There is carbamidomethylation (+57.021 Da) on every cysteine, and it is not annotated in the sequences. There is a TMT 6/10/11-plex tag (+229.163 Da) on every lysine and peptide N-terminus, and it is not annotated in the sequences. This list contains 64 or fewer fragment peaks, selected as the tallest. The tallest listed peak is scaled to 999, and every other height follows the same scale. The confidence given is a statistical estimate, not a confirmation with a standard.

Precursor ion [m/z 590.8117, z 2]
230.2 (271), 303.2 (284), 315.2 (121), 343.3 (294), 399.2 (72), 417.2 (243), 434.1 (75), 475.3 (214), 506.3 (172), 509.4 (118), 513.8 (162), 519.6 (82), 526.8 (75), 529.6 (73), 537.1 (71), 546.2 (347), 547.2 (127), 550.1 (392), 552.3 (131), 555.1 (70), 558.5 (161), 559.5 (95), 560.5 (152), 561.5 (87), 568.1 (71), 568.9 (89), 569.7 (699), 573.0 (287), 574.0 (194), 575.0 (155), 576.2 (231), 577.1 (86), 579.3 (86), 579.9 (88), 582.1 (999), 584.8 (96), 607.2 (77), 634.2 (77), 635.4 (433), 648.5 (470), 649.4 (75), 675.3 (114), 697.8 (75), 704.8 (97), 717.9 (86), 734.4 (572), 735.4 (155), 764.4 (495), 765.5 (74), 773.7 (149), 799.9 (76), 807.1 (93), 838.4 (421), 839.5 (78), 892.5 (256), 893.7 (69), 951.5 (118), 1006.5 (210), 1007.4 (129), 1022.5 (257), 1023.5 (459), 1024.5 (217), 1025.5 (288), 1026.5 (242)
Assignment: IYEEQNR
Estimated confidence: 0.99
Also possible: none close
Mods: only the fixed ones
Monoisotopic mass: 1179.6087 Da
Precursor mass error: +0.1 ppm
Explained intensity: 36%
Bond coverage: 6 of 6
Protein: Histone-lysine N-methyltransferase 2D (Kmt2d, Q6PDK2)
Measured neutral mass: 1179.609 Da
Order taken from the database: none
Annotation: precursor-H2O(2+) at 582.1 | b4 at 764.4 | b3 at 635.4 | y6 at 838.4 | y4 at 546.2 | b1 at 343.3 | b5 at 892.5 | y3 at 417.2 | b6 at 1006.5 | b2 at 506.3 | b6+i at 1007.4 | y4+i at 547.2 | a1 at 315.2 | y5 at 675.3 | y6+i at 839.5 | a3 at 607.2 | b4+i at 765.5 | y3-H2O at 399.2

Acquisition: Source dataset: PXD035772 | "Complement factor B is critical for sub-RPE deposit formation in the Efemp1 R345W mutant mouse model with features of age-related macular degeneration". Species sampled: Mus musculus. Proteins were subjected to digestion with trypsin. Instrument: Orbitrap Fusion Lumos (fragmentation by CID). MS2 resolution: low (0.5 m/z tolerance).